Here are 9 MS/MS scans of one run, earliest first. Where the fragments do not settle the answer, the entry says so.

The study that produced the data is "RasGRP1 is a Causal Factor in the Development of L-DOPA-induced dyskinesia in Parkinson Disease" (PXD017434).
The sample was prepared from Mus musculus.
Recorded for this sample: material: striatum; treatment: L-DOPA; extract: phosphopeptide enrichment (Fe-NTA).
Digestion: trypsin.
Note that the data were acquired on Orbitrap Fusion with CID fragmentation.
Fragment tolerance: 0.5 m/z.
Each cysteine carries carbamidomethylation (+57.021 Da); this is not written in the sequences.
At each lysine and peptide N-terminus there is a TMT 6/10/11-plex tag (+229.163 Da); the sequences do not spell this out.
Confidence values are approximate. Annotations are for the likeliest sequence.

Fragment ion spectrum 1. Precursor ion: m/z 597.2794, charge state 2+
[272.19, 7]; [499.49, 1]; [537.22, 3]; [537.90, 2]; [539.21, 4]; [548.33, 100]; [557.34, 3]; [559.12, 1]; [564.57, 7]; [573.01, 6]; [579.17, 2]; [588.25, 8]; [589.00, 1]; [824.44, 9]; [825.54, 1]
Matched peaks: 272.19 -> y2 +PR, 824.44 -> b6-H3PO4, 548.33 -> parent-H3PO4 2+, 588.25 -> parent-H2O 2+, 825.54 -> b6-H3PO4 isotope
Call: ETHSAS[Phospho]PR (prob. 70%); or ETHS[Phospho]ASPR (prob. 10%); or ET[Phospho]HSASPR (prob. 10%)
Measured neutral mass: 1192.544 Da

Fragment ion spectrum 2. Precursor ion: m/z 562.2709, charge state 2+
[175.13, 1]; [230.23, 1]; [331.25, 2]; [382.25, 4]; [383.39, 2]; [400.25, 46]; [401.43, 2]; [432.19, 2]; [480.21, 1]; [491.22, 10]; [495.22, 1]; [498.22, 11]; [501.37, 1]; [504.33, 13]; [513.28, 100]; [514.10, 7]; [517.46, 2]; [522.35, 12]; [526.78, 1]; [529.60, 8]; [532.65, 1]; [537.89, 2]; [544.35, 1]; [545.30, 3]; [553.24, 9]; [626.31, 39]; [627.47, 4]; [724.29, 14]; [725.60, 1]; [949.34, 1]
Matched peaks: 175.13 -> y1 +R, 626.31 -> y5, 331.25 -> b1 +T, 498.22 -> b2 +S[Phospho], 724.29 -> b4 +PE, 382.25 -> y3-H2O, 480.21 -> b2-H2O, 400.25 -> y3 or b2-H3PO4, 513.28 -> parent-H3PO4 2+, 553.24 -> parent-H2O 2+, 627.47 -> y5 isotope
Call: TS[Phospho]PEPQR (prob. 95%)
Share of listed intensity explained: 76%
Measured neutral mass: 1122.527 Da

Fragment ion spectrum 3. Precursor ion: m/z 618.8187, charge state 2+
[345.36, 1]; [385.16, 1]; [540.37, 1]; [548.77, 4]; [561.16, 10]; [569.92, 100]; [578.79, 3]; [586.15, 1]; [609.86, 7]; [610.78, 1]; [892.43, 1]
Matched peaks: 385.16 -> y3 +PLR, 569.92 -> parent-H3PO4 2+, 609.86 -> parent-H2O 2+
Call: DRS[Phospho]PSPLR (prob. 50%); or DRSPS[Phospho]PLR (prob. 40%)
Measured neutral mass: 1235.623 Da

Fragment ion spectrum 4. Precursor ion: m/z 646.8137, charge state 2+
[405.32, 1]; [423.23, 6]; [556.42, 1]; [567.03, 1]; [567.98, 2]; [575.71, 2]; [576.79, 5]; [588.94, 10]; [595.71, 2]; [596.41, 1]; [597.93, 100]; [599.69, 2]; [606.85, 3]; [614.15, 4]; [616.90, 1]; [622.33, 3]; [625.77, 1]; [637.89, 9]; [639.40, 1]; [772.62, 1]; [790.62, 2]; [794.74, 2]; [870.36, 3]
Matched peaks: 423.23 -> y3 +TFR, 870.36 -> b5, 622.33 -> y5-NH3, 556.42 -> b3-H3PO4, 597.93 -> parent-H3PO4 2+, 637.89 -> parent-H2O 2+
Call: S[Phospho]RTTDTFR (prob. 55%); or SRT[Phospho]TDTFR (prob. 30%)
Measured neutral mass: 1291.613 Da

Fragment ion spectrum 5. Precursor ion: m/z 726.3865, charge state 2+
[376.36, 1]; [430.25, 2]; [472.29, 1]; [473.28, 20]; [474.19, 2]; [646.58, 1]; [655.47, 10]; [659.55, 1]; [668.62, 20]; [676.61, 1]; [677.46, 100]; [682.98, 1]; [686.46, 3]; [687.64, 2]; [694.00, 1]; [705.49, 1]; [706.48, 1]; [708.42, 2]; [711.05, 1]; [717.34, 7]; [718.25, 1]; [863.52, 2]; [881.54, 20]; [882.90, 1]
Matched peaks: 473.28 -> y2 +PK, 881.54 -> b7-H3PO4, 677.46 -> parent-H3PO4 2+, 717.34 -> parent-H2O 2+, 474.19 -> y2 isotope
Call: SLHGSTS[Phospho]PK (prob. 85%); or SLHGST[Phospho]SPK (prob. 5%); or SLHGS[Phospho]TSPK (prob. 5%)
Share of listed intensity explained: 73%
Measured neutral mass: 1450.758 Da

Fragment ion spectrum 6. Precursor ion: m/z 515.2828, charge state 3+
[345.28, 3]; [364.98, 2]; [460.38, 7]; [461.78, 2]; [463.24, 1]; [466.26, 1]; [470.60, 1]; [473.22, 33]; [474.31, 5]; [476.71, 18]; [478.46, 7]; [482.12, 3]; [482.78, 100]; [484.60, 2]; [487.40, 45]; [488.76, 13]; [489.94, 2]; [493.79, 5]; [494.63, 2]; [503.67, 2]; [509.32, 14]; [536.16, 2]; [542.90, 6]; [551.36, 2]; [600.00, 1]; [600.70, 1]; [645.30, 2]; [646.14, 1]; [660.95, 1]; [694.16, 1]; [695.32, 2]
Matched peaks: 473.22 -> y2 +PK, 542.90 -> y5 2+ +KSS[Phospho], 345.28 -> b1 +D, 460.38 -> b2 +D, 493.79 -> y5-H3PO4 2+, 551.36 -> y6-H3PO4 2+, 487.40 -> b5-H3PO4 2+, 482.78 -> parent-H3PO4 3+, 509.32 -> parent-H2O 3+, 474.31 -> y2 isotope
Call: DDKSS[Phospho]PK (prob. 85%); or DDKS[Phospho]SPK (prob. 10%)
Share of listed intensity explained: 76%
Measured neutral mass: 1542.827 Da

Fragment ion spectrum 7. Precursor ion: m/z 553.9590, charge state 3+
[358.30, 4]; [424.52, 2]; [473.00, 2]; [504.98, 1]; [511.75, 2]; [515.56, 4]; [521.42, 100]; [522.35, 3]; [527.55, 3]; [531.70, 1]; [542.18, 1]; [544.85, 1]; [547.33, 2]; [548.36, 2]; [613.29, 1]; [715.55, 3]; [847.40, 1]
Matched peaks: 547.33 -> y4, 715.55 -> y6 +PA, 847.40 -> b6-H3PO4, 521.42 -> parent-H3PO4 3+
Call: SNS[Phospho]LPHPAGGGK (prob. 50%); or S[Phospho]NSLPHPAGGGK (prob. 35%)
Measured neutral mass: 1658.855 Da

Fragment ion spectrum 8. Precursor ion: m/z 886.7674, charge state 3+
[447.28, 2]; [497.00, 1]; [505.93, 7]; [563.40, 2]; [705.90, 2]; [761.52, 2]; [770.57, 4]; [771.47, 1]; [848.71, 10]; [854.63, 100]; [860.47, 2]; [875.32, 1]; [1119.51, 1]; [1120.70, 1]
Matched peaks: 447.28 -> y2 +AK, 505.93 -> y6 2+, 705.90 -> y10 2+, 770.57 -> y11 2+ +E, 1119.51 -> b5, 1120.70 -> b5 isotope
Call: SKS[Phospho]YDEGLDDYREDAK (prob. 40%); or S[Phospho]KSYDEGLDDYREDAK (prob. 25%); or SKSY[Phospho]DEGLDDYREDAK (prob. 25%)
Measured neutral mass: 2657.280 Da

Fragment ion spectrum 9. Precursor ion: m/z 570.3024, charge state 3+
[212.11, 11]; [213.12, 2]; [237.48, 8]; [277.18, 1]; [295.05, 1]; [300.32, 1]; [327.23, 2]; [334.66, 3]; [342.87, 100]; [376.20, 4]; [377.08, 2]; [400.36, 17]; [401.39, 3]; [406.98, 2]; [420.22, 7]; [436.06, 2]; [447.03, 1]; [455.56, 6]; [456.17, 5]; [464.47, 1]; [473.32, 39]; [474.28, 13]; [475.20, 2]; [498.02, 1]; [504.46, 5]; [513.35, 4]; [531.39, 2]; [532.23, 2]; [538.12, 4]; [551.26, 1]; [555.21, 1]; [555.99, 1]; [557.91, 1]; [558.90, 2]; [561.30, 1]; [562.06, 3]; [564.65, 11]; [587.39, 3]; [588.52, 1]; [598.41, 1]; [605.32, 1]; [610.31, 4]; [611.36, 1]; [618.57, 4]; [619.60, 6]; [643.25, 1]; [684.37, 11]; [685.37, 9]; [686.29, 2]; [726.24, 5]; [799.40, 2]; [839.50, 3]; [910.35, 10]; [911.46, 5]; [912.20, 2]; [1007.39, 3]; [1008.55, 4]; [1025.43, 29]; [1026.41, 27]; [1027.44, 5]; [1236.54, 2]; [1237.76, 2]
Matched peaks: 376.20 -> y1 +K, 473.32 -> y2 +P, 587.39 -> y3 +N, 684.37 -> y4 +P, 342.87 -> y4 2+, 799.40 -> y5 +D, 400.36 -> y5 2+, 726.24 -> b4, 839.50 -> b5 +L, 420.22 -> b5 2+, 910.35 -> b6 +A, 1025.43 -> b7 +D, 1236.54 -> b9 +PN, 406.98 -> b6-H3PO4 2+, 1007.39 -> b7-H2O, 564.65 -> parent-H2O 3+, 474.28 -> y2 isotope, 911.46 -> b6 isotope
Call: SLS[Phospho]ELADPNPK (prob. 75%); or S[Phospho]LSELADPNPK (prob. 20%)
Measured neutral mass: 1707.885 Da